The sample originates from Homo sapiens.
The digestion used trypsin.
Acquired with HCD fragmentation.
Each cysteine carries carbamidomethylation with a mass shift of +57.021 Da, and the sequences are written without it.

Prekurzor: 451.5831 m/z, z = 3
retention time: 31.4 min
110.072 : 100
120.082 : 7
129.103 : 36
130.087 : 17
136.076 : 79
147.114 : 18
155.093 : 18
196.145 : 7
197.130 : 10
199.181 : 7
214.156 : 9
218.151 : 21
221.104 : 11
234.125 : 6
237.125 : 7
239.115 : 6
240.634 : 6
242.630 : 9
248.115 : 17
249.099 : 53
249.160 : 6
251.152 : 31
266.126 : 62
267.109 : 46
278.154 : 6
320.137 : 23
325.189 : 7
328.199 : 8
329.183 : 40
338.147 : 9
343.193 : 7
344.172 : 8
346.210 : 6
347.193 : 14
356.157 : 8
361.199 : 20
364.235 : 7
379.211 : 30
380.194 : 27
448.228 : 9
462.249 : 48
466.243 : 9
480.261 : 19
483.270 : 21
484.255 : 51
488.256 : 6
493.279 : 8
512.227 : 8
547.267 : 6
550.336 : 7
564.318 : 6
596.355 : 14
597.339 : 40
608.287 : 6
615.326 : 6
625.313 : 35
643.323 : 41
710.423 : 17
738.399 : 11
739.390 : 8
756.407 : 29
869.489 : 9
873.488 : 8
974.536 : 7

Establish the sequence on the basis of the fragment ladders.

The precursor ion (m/z 451.5831, charge 3+) has a neutral mass of 1351.727 Da.

y ions, from the C-terminus, starting at water plus a proton (19.018):
y1 147.114: +128.096 = K
y2 218.151: +71.037 = A
y3 347.193: +129.042 = tentatively E
y4 484.255: +137.062 = H
y5 597.339: +113.084 = L/I
y6 710.423: +113.084 = L/I
y7 873.488: +163.065 = Y
y8 974.536: +101.048 = T
Last y ion to MH+: 378.20 = residues left unassigned

Reading from the N-terminal end, the b series starts at a proton (1.007):
b2 266.126: +265.119 = a gap, perhaps H + Q
b3 379.211: +113.085 = L/I
b4 480.261: +101.050 = T
b5 643.323: +163.062 = Y
b6 756.407: +113.084 = L/I
b7 869.489: +113.082 = L/I

These steps get as far as [gap 265.119]LTYLLH[gap 129.042]AK, leaving the gaps open. Read L as L or I.

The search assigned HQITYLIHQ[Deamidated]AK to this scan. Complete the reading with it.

Gap 265.119 -> HQ (265.117)
Gap 129.042 -> Q[Deamidated] (129.043)
The whole peptide comes to 1351.725 Da, against 1351.727 measured.

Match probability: 99%
Peak labels: y1 (147.114); y2 (218.151); y3 (347.193); y4 (484.255); y4^2 (242.630); y5 (597.339); y6 (710.423); y7 (873.488); y8 (974.536); b2 (266.126); b3 (379.211); b4 (480.261); b4^2 (240.634); b5 (643.323); b6 (756.407); b7 (869.489); y1-H2O (129.103); y1-NH3 (130.087); y3-H2O (329.183); y4-H2O (466.243); b2-H2O (248.115); b2-NH3 (249.099); b3-H2O (361.199); b4-H2O (462.249); b5-H2O (625.313); b6-H2O (738.399); a5 (615.326); int HQ[Deamidated]-CO (239.115); int IH (251.152); int HQ[Deamidated] (267.109); int HQ[Deamidated]A (338.147); int LIH (364.235); int IHQ[Deamidated] (380.194); int LIHQ[Deamidated] (493.279); Imm-H (110.072); Imm-Y (136.076)